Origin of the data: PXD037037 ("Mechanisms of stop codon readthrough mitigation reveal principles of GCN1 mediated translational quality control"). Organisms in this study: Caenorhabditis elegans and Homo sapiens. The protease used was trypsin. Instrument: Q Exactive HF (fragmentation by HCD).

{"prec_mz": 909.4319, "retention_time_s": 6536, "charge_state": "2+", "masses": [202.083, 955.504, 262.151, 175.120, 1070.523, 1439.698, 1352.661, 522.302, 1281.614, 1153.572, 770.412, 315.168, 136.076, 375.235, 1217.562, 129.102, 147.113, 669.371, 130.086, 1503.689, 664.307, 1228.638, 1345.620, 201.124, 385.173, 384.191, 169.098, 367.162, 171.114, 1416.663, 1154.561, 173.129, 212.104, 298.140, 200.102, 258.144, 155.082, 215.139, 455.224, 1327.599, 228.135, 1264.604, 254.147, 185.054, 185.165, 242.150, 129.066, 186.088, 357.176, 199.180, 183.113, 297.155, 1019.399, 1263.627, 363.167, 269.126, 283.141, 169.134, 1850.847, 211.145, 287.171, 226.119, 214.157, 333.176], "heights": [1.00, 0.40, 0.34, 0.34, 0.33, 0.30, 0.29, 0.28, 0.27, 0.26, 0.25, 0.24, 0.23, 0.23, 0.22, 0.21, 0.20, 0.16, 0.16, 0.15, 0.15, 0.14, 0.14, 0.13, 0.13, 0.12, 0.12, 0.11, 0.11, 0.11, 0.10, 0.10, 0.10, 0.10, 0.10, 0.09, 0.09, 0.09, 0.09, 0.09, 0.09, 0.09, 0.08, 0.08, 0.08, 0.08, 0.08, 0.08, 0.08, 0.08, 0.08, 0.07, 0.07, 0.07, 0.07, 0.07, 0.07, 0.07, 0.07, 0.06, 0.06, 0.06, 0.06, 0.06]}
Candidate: SNLSAQM(+15.99)DGQTFFLSR - 0.99
PTMs: oxidation on M7
Molecular formula: C77H120N22O27S
Theoretical neutral mass: 1816.8414 Da
Precursor error: +4.3 ppm
Bond coverage: 13 of 15
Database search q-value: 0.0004
Taxon: Caenorhabditis elegans
Measured neutral mass: 1816.849 Da
Residues whose order the peaks leave open: S1-N2, G9-Q10
Peak labels: 175.12 = y1+; 262.15 = y2+; 375.24 = y3+; 522.30 = y4+; 669.37 = y5+; 770.41 = y6+; 955.50 = y8+; 1070.52 = y9+; 1217.56 = y10+; 1345.62 = y11+; 1416.66 = y12+; 1503.69 = y13+; 202.08 = b2+; 315.17 = b3+; 1281.61 = y11-CH4SO+; 1327.60 = y11-H2O+; 664.31 = y11-H2O++; 1352.66 = y12-CH4SO+; 1439.70 = y13-CH4SO+; 185.05 = b2-NH3+; 297.16 = b3-H2O+; 298.14 = b3-NH3+; 384.19 = b4-H2O+; 385.17 = b4-NH3+; 455.22 = b5-H2O+; 287.17 = a3+; 173.13 = int LS-CO; 183.11 = int LS-H2O; 186.09 = int GQ; 200.10 = int AQ; 201.12 = int LS; 228.14 = int NL